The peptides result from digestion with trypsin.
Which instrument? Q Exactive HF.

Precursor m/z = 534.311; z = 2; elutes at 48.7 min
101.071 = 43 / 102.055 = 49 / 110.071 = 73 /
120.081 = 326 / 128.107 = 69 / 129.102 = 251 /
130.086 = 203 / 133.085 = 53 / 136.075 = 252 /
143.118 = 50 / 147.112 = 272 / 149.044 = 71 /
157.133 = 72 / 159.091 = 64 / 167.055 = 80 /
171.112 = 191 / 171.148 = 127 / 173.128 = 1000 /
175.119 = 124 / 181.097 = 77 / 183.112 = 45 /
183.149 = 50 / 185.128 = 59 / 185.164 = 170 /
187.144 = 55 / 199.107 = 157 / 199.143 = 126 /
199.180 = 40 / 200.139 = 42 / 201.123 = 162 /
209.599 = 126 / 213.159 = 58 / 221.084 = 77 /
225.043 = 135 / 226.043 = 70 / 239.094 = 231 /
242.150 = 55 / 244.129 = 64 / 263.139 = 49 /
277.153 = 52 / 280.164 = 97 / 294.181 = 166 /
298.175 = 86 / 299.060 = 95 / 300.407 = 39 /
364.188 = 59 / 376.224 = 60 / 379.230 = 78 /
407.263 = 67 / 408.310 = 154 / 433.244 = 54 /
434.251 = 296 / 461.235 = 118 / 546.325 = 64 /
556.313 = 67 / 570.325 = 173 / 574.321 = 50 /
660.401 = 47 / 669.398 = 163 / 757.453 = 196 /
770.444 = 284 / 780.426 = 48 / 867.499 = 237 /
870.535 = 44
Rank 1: SLPTVYLFK
Confidence: 99%
Also possible: none in contention
Elemental formula: C53H82N10O13
Calculated monoisotopic mass: 1066.6063 Da
Neutral mass: 1066.607 Da
Order taken from the database: S1-L2
Interpreted peaks:
101.071 = 43 "?" / 102.055 = 49 "?" / 110.071 = 73 "?" /
120.081 = 326 "imm. F" / 128.107 = 69 "?" / 129.102 = 251 "y1-H2O" /
130.086 = 203 "y1-NH3" / 133.085 = 53 "?" / 136.075 = 252 "imm. Y" /
143.118 = 50 "?" / 147.112 = 272 "y1" / 149.044 = 71 "?" /
157.133 = 72 "?" / 159.091 = 64 "?" / 167.055 = 80 "?" /
171.112 = 191 "int. PT-CO" / 171.148 = 127 "?" / 173.128 = 1000 "a2" /
175.119 = 124 "?" / 181.097 = 77 "int. PT-H2O" / 183.112 = 45 "b2-H2O" /
183.149 = 50 "?" / 185.128 = 59 "?" / 185.164 = 170 "?" /
187.144 = 55 "?" / 199.107 = 157 "int. PT" / 199.143 = 126 "?" /
199.180 = 40 "?" / 200.139 = 42 "?" / 201.123 = 162 "b2" /
209.599 = 126 "?" / 213.159 = 58 "?" / 221.084 = 77 "?" /
225.043 = 135 "?" / 226.043 = 70 "?" / 239.094 = 231 "?" /
242.150 = 55 "?" / 244.129 = 64 "?" / 263.139 = 49 "int. VY" /
277.153 = 52 "y2-NH3" / 280.164 = 97 "b3-H2O" / 294.181 = 166 "y2" /
298.175 = 86 "b3" / 299.060 = 95 "?" / 300.407 = 39 "?" /
364.188 = 59 "int. TVY" / 376.224 = 60 "int. VYL" / 379.230 = 78 "?" /
407.263 = 67 "y3" / 408.310 = 154 "?" / 433.244 = 54 "?" /
434.251 = 296 "y7²⁺" / 461.235 = 118 "int. PTVY" / 546.325 = 64 "?" /
556.313 = 67 "?" / 570.325 = 173 "y4" / 574.321 = 50 "int. PTVYL" /
660.401 = 47 "?" / 669.398 = 163 "y5" / 757.453 = 196 "?" /
770.444 = 284 "y6" / 780.426 = 48 "?" / 867.499 = 237 "y7" /
870.535 = 44 "?"